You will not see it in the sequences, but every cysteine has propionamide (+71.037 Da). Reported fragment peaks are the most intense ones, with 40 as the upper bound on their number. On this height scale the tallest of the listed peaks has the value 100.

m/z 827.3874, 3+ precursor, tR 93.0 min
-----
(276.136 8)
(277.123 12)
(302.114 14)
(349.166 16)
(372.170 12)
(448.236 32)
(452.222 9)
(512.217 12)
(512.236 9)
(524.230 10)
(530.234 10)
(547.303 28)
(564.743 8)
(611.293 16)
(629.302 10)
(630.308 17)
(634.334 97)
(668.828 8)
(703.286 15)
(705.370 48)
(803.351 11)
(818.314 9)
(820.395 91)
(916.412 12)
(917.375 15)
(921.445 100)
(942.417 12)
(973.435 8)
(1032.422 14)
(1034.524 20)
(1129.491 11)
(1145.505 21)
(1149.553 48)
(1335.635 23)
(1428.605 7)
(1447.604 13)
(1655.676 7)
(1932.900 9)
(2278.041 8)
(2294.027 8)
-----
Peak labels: 349.17 -> y2; 448.24 -> y3; 547.30 -> y4; 634.33 -> y5; 705.37 -> y6; 820.40 -> y7; 921.45 -> y8; 1034.52 -> y9; 1149.55 -> y10; 1335.64 -> y11; 372.17 -> b3; 530.23 -> b5; 629.30 -> b6; 803.35 -> b7; 1032.42 -> b9; 1145.51 -> b10; 452.22 -> y8-H2O²⁺; 1932.90 -> y16-H2O; 2278.04 -> y19-NH3; 611.29 -> b6-H2O; 1428.61 -> b12-H2O; 302.11 -> int. WD
Potential peptides:
1. GQWGTVCDNLWDLTDASVVCR, 0.99
Molecular formula: C106H162N30O35S2 | Theoretical neutral mass: 2479.1260 Da | Precursor mass error: +5.8 ppm | Explained intensity: 77% | Backbone bonds with an ion: 15 of 20 | Source protein: Galectin-3-binding protein (LGALS3BP, Q08380) | Location: 43-63 | Organism: Homo sapiens | Measured neutral mass: 2479.140 Da | Order taken from the database: G1-W3, G4-T5, D8-N9, C20-R21

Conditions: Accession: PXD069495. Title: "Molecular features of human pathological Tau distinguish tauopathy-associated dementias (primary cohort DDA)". The sample was taken from Homo sapiens. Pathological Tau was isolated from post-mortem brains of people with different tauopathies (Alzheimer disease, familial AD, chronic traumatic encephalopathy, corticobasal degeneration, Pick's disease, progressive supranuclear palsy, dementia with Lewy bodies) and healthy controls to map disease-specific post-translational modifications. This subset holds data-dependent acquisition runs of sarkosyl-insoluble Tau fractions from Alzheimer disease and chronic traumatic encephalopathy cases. The sample: material: cerebral cortex; clinical group: chronic traumatic encephalopathy; extract: sarkosyl-insoluble fraction. The proteins underwent trypsin digestion. For these measurements the instrument was timsTOF Pro.